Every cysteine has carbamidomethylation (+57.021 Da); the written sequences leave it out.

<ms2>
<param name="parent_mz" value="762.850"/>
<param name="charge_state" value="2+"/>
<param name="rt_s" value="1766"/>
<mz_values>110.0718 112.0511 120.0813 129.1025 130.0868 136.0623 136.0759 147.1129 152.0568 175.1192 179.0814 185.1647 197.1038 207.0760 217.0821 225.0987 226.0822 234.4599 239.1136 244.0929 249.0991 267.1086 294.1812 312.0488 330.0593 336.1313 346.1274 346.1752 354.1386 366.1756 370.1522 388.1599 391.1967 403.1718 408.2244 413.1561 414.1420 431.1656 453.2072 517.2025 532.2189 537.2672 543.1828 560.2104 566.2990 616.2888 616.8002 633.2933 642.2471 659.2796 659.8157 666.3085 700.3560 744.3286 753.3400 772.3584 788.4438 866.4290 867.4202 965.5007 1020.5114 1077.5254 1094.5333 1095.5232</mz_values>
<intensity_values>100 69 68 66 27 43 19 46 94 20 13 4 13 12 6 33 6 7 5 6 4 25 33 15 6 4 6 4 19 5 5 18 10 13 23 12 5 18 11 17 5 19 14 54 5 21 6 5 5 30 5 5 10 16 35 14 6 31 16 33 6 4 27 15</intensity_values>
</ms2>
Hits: {"[+43.0058]-YSHEVLSEENFK": 0.99}
Molecular formula: C67H97N17O24 | Monoisotopic mass: 1523.6892 Da | Explained intensity: 66% | Source protein: Zinc finger CCCH-type antiviral protein 1 (ZC3HAV1, Q7Z2W4) | Location: 108-119 | Protein's organism: Homo sapiens | Order not shown by the fragments: S2-H3
Fragment matches:
H immonium	110.0718
F immonium	120.0813
y1-H2O	129.1025
y1-NH3	130.0868
Y immonium	136.0759
y1	147.1129
a1	179.0814
int SH-CO	197.1038
b1	207.0760
int SE	217.0821
int SH	225.0987
int EN-H2O	226.0822
int HE-CO	239.1136
int EN	244.0929
int HE-H2O	249.0991
int HE	267.1086
y2	294.1812
int SHE-H2O	336.1313
int SEE	346.1274
int SHE	354.1386
int HEV	366.1756
y3-NH3	391.1967
a3	403.1718
y3	408.2244
b3-H2O	413.1561
b3	431.1656
int SHEV	453.2072
a4	532.2189
y4	537.2672
b4	560.2104
b5	659.2796
y11²⁺	659.8157
y5	666.3085
y6	753.3400
b6	772.3584
y7	866.4290
y8	965.5007
y9	1094.5333

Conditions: The origin of the sample is Homo sapiens. Conditions of this sample: material: lung tissue; clinical group: lung squamous cell carcinoma tumor; method: label-free LC-MS/MS, Q Exactive, basic reversed-phase fractionation; fraction: bRPLC fraction 05. Proteolytic enzyme: trypsin. How were the ions fragmented? By HCD.